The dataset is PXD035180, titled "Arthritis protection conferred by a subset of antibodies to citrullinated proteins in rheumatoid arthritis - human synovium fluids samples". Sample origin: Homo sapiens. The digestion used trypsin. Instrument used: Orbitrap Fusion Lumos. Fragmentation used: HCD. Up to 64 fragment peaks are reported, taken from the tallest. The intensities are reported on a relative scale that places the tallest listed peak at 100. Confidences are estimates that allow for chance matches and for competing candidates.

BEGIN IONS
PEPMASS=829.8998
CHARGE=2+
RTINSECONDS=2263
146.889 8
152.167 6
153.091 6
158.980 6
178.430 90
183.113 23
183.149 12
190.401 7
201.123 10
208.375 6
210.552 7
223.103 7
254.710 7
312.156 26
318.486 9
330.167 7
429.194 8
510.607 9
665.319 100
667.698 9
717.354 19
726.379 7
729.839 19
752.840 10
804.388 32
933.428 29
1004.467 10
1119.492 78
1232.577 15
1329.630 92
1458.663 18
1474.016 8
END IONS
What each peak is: 717.354 is y(6); 804.388 is y(7) +S; 933.428 is y(8) +E; 1004.467 is y(9) +A; 1119.492 is y(10) +S[Formyl]; 1232.577 is y(11) +I; 1329.630 is y(12) +P; 665.319 is y(12)^2; 1458.663 is y(13) +E; 729.839 is y(13)^2; 201.123 is b(2) +VT; 330.167 is b(3) +E; 183.113 is b(2)-H2O; 312.156 is b(3)-H2O
Sequence: VTEPIS[Formyl]AESGEQVER
Confidence: fairly high
Elemental formula: C68H111N19O29
Calculated monoisotopic mass: 1657.7795 Da
Precursor error: +3.3 ppm
Share of listed intensity explained: 69%
Cleavages seen: 8 of 14
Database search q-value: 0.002
Protein: Apolipoprotein L1 (APOL1, O14791)
Species: Homo sapiens
Order taken from the database: V1-T2, G10-R15